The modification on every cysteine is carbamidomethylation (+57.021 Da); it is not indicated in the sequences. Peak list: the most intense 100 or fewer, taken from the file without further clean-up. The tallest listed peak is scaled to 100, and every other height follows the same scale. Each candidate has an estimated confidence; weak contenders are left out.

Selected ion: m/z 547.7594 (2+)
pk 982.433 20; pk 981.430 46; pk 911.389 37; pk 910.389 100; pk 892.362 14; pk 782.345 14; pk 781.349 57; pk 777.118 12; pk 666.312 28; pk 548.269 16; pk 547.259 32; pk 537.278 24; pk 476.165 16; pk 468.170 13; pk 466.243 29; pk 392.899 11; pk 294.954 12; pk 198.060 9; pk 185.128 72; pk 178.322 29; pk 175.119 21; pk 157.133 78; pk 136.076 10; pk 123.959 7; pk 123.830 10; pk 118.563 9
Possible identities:
1. LAEDEAYQR (confident)
Mods: none
Calculated monoisotopic mass: 1093.5040 Da
Precursor mass error: +0.2 ppm
Bonds covered: 6 of 8
Neutral mass: 1093.504 Da
Residues the ladder does not order: D4-E5, Y7-Q8
Marked peaks: 175.119: y1; 466.243: y3; 537.278: y4; 781.349: y6; 910.389: y7; 981.430: y8; 185.128: b2; 157.133: a2; 136.076: imm(Y); 782.345: y6 M+1; 911.389: y7 M+1; 982.433: y8 M+1

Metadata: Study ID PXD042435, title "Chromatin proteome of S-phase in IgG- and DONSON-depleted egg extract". Sampled organism(s): Xenopus laevis. Sample details: material: egg extract replicating chromatin; fraction: band 02. Digestion protease: trypsin. Data were collected on Orbitrap Fusion Lumos.